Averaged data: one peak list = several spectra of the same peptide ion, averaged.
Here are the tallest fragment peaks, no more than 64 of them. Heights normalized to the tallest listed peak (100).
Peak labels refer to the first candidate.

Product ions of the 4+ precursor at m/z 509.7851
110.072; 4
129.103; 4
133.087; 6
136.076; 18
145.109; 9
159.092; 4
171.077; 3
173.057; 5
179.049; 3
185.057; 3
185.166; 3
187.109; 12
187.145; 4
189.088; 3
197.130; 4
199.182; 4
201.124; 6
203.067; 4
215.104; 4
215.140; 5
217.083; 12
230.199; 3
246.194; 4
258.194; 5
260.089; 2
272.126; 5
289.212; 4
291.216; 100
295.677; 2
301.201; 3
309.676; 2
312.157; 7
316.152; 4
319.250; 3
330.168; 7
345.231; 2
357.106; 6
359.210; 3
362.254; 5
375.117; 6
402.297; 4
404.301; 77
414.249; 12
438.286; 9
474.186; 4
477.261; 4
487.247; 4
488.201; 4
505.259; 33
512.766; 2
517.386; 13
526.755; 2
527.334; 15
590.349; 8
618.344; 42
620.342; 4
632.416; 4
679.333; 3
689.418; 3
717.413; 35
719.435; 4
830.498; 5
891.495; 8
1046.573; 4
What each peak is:
291.216 y1
404.301 y2
517.386 y3
632.416 y4
891.495 y7
258.194 b1
345.231 b2
505.259 b3
618.344 b4
717.413 b5
830.498 b6
1046.573 b8
487.247 b3-H2O
230.199 a1
477.261 a3
590.349 a4
689.418 a5
173.057 GD internal
185.057 DS-H2O internal
187.109 DV-CO internal
187.145 IT-CO internal
189.088 TD-CO internal
197.130 IT-H2O internal
203.067 DS internal
215.104 DV internal
215.140 IT internal
217.083 TD internal
260.089 GDS internal
272.126 DVG internal
312.157 ITD-H2O internal
316.152 TDV internal
330.168 ITD internal
375.117 GDSD internal
145.109 tag ion
Peptide call: [iTRAQ4plex]-ISC[Carbamidomethyl]LVITDVGDSDIIK[iTRAQ4plex] - 0.99
Monoisotopic mass: 2035.1115 Da
Bond coverage: 12 of 15
Residues whose order the peaks leave open: T7-D8, G10-S12

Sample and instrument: The origin of the sample is Plasmodium falciparum. Peptides were fragmented with HCD.